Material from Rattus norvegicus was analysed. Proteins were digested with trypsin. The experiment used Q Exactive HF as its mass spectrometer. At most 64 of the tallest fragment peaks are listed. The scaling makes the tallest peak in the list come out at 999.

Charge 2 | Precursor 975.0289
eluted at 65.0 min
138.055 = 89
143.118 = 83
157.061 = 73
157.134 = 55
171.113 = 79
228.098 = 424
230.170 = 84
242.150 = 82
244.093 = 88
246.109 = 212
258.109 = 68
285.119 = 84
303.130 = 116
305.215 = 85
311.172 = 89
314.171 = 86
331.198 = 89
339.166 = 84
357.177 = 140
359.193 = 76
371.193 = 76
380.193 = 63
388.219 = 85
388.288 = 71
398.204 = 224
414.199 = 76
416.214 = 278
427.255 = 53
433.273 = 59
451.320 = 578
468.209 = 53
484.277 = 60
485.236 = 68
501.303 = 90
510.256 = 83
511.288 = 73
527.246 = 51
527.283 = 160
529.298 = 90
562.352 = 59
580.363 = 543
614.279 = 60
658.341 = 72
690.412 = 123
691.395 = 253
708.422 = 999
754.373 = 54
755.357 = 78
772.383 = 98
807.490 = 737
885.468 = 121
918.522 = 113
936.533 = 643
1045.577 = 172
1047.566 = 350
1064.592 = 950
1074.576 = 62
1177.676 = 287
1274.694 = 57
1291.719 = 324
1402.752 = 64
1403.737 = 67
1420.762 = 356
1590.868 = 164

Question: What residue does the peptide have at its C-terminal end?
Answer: K, that is, lysine.

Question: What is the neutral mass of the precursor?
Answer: 1948.043 Da [(m/z − 1.00728) × 2].

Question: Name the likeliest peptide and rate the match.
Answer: SSAIGIENIQEVQEK(tmtpro) 99%

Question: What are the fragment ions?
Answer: 143.118 internal-IG-CO, 157.061 b2-H2O, 171.113 internal-IG, 228.098 b3-H2O, 242.150 internal-IQ, 244.093 internal-EN, 246.109 b3, 258.109 internal-QE, 305.215 cleaved tag, 331.198 a4, 339.166 internal-IEN-H2O, 357.177 internal-IEN, 359.193 b4, 371.193 internal-IQE, 388.219 a5, 398.204 b5-H2O, 414.199 internal-GIEN, 416.214 b5, 451.320 y1, 485.236 internal-ENIQ, 501.303 a6, 511.288 b6-H2O, 529.298 b6, 562.352 y2-H2O, 580.363 y2, 658.341 b7, 690.412 y3-H2O, 691.395 y3-NH3, 708.422 y3, 754.373 b8-H2O, 755.357 b8-NH3, 772.383 b8, 807.490 y4, 885.468 b9, 918.522 y5-H2O, 936.533 y5, 1047.566 y6-NH3, 1064.592 y6, 1177.676 y7, 1274.694 y8-NH3, 1291.719 y8, 1402.752 y9-H2O, 1403.737 y9-NH3, 1420.762 y9, 1590.868 y11

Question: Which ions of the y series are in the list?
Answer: y1, y2, y3, y4, y5, y6, y7, y8, y9 and y11.

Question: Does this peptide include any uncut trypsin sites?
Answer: Missed sites: 0.

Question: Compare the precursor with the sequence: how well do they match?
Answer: The expected m/z is 975.0292, making the error -0.3 ppm.

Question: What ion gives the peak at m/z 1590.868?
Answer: Ion y11 is the peak at m/z 1590.868: the last 11 residues (GIENIQEVQEK), charge 1+.